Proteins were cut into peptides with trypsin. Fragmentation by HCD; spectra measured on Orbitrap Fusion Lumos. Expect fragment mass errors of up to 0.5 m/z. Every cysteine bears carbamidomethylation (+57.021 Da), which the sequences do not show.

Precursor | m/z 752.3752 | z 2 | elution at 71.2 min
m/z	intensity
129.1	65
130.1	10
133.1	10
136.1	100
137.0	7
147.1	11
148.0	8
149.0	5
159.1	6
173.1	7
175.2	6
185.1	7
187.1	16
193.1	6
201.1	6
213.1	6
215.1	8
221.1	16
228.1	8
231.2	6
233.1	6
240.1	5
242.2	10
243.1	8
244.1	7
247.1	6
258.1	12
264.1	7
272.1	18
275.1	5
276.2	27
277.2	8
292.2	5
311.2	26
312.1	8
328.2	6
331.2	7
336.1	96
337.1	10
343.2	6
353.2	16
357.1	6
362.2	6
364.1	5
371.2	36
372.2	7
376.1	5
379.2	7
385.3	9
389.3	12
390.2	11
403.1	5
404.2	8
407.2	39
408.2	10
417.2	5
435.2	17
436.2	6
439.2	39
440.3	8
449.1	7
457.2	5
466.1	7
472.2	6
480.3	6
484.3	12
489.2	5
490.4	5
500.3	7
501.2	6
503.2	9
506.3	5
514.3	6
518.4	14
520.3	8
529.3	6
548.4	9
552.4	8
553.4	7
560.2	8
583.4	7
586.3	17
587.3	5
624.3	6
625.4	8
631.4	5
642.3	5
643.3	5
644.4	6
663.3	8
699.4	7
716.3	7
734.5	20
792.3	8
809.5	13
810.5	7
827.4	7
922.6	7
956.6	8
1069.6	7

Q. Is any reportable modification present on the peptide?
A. The answer is no.

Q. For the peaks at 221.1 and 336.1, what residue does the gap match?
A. The spacing comes out at 115.0. That corresponds to aspartate (D), residue mass 115.0.

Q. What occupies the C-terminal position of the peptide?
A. E, that is, glutamate.

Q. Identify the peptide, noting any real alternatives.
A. YGDVIEQLFKYE [99%]

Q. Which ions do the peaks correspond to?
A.
148.0 → y1
311.2 → y2
439.2 → y3
586.3 → y4
699.4 → y5
827.4 → y6
956.6 → y7
1069.6 → y8
221.1 → b2
336.1 → b3
435.2 → b4
548.4 → b5
809.5 → y6-H2O
417.2 → b4-H2O
193.1 → a2
407.2 → a4
520.3 → a5
436.2 → b4 13C
440.3 → y3 13C
587.3 → y4 13C

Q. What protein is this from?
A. Fatty acyl CoA syntetase 1 (Tb09.160.2770, Q38FC0), residues 687 to 698.

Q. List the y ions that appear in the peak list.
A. y1, y2, y3, y4, y5, y6, y7 and y8.